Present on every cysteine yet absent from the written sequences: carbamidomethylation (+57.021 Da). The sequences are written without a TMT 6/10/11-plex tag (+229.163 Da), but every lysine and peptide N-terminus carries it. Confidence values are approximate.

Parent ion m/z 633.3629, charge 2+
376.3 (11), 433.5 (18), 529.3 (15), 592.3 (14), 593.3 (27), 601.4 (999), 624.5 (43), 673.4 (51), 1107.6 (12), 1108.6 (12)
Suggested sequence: SM[Oxidation]EPSLK
Confidence: 90%
Could also be: none
PTMs: oxidation on M2; Precursor error: +0.8 ppm; Backbone bonds with an ion: 2 of 6; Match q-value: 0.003; From protein: Nck-associated protein 1-like (NCKAP1L, P55160); Taxon: Homo sapiens
Fragment matches: {"376.3": "y1", "593.3": "b3", "624.5": "precursor-18^2", "673.4": "y4"}

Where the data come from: Taxon: Homo sapiens. Sample conditions: run type: fraction series; strain: Jurkat; material: cells; health: T-cell acute lymphoblastic leukemia cell line; time: 4 hours; tmt channels: vehicle (DMSO) x3, ALV1 1 µM, ALV2 1 µM; fraction: 10. The protein sample was treated with trypsin for digestion. Acquisition details: instrument Orbitrap Fusion Lumos, fragmentation CID. The fragment scans are low resolution (about ±0.5 m/z).